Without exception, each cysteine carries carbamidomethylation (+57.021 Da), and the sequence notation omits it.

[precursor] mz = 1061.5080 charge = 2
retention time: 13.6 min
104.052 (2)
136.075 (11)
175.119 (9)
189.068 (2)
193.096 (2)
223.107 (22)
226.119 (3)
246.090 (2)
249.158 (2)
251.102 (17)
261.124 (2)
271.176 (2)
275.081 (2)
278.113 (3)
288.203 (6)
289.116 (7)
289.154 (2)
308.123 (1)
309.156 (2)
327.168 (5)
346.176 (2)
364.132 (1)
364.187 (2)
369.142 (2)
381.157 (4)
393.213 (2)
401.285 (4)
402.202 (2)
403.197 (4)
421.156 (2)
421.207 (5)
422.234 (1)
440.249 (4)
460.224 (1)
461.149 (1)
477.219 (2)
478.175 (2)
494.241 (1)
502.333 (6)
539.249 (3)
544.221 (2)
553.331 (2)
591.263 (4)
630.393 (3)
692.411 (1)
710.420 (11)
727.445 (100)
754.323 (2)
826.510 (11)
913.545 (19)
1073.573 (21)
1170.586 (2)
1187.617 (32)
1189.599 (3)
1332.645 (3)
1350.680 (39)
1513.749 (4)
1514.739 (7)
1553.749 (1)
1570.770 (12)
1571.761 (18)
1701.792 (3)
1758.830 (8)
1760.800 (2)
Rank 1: SYIGMGYYNCSVPQTILR
Confidence in the match: near certain, 99%
PTMs: only the fixed ones | Formula: C94H144N24O28S2 | Precursor error: -0.4 ppm | Explained intensity: 87% | Cleavages seen: 16 of 17 | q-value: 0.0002 | Observed mass: 2121.001 Da | Residues the ladder does not order: S1-Y2
Ion assignments:
104.052 (2) [imm(M)]
136.075 (11) [imm(Y)]
175.119 (9) [y1]
189.068 (2) [int. GM]
193.096 (2) [none]
223.107 (22) [a2]
226.119 (3) [int. PQ]
246.090 (2) [int. GMG]
249.158 (2) [none]
251.102 (17) [b2]
261.124 (2) [none]
271.176 (2) [y2-NH3]
275.081 (2) [int. NC]
278.113 (3) [int. YN]
288.203 (6) [y2]
289.116 (7) [none]
289.154 (2) [none]
308.123 (1) [none]
309.156 (2) [int. PQT-H2O]
327.168 (5) [int. PQT]
346.176 (2) [b3-H2O]
364.132 (1) [none]
364.187 (2) [b3]
369.142 (2) [none]
381.157 (4) [none]
393.213 (2) [a4]
401.285 (4) [y3]
402.202 (2) [none]
403.197 (4) [b4-H2O]
421.156 (2) [none]
421.207 (5) [b4]
422.234 (1) [none]
440.249 (4) [int. PQTI]
460.224 (1) [none]
461.149 (1) [none]
477.219 (2) [none]
478.175 (2) [none]
494.241 (1) [none]
502.333 (6) [y4]
539.249 (3) [none]
544.221 (2) [none]
553.331 (2) [int. PQTIL]
591.263 (4) [b6-H2O]
630.393 (3) [y5]
692.411 (1) [none]
710.420 (11) [y6-NH3]
727.445 (100) [y6]
754.323 (2) [b7-H2O]
826.510 (11) [y7]
913.545 (19) [y8]
1073.573 (21) [y9]
1170.586 (2) [y10-NH3]
1187.617 (32) [y10]
1189.599 (3) [none]
1332.645 (3) [none]
1350.680 (39) [y11]
1513.749 (4) [y12]
1514.739 (7) [none]
1553.749 (1) [y13-NH3]
1570.770 (12) [y13]
1571.761 (18) [y13 isotope]
1701.792 (3) [y14]
1758.830 (8) [y15]
1760.800 (2) [none]

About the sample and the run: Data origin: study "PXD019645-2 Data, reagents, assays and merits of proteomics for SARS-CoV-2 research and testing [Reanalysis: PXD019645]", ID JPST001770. Peptides were generated by digestion with trypsin. Instrument = Orbitrap Fusion Lumos.